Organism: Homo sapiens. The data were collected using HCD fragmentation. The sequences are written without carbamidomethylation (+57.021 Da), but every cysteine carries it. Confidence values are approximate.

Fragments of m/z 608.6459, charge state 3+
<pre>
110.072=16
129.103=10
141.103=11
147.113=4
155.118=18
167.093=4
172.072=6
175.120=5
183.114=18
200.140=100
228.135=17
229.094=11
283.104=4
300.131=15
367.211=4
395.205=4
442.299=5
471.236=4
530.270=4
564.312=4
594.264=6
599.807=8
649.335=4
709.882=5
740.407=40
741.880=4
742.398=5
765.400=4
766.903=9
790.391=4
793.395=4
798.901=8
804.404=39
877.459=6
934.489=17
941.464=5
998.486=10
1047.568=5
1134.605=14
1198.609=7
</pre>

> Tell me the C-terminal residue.
R (arginine).

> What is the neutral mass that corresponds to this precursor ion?
A neutral mass of 1822.916 Da follows from (m/z − 1.00728) × 3.

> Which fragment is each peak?
| m/z | ion |
|---|---|
| 200.140 | a2 |
| 740.407 | y8-CH4SO |
| 804.404 | y8 |
| 934.489 | y10-CH4SO |
| 228.135 | b2 |
| 110.072 | H immonium |
| 300.131 | NGGA internal |
| 1134.605 | y12-CH4SO |
| 229.094 | NGG internal |
| 998.486 | y10 |
| 766.903 | y17-CH4SO 2+ |
| 798.901 | y17 2+ |
| 599.807 | y12 2+ |
| 1198.609 | y12 |
| 594.264 | y6 |
| 172.072 | NG internal |
| 941.464 | y9 |
| 175.120 | y1 |
| 1047.568 | y11-CH4SO |
| 709.882 | y16-CH4SO 2+ |
| 649.335 | y13 2+ |
| 395.205 | SLGH internal |
| 530.270 | y6-CH4SO |
| 741.880 | y16 2+ |
| 790.391 | y17-NH3 2+ |
| 471.236 | y9 2+ |

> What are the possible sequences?
NINGGAVSLGHPIGM[Oxidation]SGAR
Estimated probability: 0.99

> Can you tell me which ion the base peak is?
m/z: 200.140 | Ion: a2 | Description: the first 2 residues (NI), charge 1+, minus CO

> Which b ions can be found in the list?
b2.

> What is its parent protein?
Acetyl-CoA acetyltransferase, mitochondrial (ACAT1, P24752), residues 375 to 393.

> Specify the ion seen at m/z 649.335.
m/z 649.335 is assigned as y13 2+, that is, the last 13 residues (VSLGHPIGMSGAR), charge 2+.